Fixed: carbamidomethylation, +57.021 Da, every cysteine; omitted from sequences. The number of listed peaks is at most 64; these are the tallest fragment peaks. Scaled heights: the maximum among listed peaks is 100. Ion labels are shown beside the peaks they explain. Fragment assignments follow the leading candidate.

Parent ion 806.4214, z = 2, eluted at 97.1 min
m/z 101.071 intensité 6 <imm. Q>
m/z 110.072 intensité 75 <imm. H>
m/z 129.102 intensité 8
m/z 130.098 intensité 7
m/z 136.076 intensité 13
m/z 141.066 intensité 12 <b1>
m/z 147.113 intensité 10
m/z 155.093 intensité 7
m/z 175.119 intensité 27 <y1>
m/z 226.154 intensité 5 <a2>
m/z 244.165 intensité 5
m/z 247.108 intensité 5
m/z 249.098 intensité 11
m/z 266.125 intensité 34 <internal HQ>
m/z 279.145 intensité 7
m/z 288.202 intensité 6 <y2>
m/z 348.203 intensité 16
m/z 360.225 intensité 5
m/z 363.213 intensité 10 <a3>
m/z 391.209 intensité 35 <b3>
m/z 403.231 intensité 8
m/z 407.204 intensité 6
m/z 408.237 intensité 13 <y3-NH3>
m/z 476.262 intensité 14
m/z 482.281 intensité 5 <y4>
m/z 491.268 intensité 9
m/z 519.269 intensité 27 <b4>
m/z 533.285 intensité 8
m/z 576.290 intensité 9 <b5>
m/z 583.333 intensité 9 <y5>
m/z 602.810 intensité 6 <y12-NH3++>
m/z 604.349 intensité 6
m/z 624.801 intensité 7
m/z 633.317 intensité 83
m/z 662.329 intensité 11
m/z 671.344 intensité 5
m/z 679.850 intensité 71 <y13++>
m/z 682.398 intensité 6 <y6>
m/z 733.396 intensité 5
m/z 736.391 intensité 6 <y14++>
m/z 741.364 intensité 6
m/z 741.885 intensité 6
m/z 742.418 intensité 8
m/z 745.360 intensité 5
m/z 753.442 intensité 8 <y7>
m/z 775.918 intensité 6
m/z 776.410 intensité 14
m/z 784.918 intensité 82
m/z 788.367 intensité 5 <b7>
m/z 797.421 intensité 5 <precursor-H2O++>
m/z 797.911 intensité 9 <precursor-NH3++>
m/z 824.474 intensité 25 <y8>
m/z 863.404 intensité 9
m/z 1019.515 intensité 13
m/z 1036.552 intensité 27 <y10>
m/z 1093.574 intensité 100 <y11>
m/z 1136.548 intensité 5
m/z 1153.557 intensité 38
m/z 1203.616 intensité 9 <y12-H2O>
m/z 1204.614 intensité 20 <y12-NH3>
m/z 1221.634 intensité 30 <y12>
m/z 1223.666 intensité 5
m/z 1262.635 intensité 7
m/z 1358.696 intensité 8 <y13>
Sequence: (carb)-PIHQGPDAAVTGHIR, confident
Molecular formula: C69H110N24O21
Calculated mass: 1610.8277 Da
Bond coverage: 12 of 14
Source protein: Coatomer subunit beta (COPB1, P53618)
Residues: 914-928
Species: Homo sapiens
Precursor neutral mass: 1610.828 Da

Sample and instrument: Origin (species): Homo sapiens. Conditions of this sample: material: cell line; strain: SNU119. Proteins were subjected to digestion with trypsin. For these spectra the fragmentation method was HCD.